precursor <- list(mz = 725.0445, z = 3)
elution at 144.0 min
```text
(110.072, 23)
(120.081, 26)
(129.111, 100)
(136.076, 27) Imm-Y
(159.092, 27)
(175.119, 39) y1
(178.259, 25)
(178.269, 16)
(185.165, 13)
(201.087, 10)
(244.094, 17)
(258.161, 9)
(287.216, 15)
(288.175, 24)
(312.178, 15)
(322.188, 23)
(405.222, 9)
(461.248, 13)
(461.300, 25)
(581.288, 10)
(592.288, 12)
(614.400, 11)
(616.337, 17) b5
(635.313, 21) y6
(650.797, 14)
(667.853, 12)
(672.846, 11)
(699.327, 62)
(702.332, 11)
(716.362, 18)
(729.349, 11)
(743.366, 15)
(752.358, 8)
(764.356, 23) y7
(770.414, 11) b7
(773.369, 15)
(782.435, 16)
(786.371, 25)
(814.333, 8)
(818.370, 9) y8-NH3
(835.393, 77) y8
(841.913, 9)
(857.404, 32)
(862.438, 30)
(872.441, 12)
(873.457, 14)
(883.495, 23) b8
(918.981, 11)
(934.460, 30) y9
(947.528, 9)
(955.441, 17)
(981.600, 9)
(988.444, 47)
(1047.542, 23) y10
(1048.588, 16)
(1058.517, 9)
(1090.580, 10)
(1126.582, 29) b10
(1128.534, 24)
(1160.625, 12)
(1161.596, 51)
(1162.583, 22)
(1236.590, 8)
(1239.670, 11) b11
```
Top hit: IPIYEPGLDQLVAENTSTGR
Confidence in the match: strong
Other contenders: nothing close
Modifications: none | Precursor mass error: +2.5 ppm | Explained intensity: 25% | Cleavages seen: 9 of 19 | Protein match: UDP-glucose 6-dehydrogenase (rkpK, Q2K584) | Protein positions: 40-59 | Neutral mass: 2172.112 Da | Residues whose order the peaks leave open: I1-E5, P6-G7, D9-Q10, N15-G19

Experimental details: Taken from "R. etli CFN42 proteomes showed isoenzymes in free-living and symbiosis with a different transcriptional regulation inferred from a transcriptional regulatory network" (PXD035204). This one is from Rhizobium etli CFN 42. Recorded for this sample: strain: CFN42; material: free-living cells; setting: free-living culture; time: 6 h growth; medium: minimal medium with ammonium chloride and succinate. The digesting enzyme was trypsin. Spectra were recorded on LTQ using HCD fragmentation.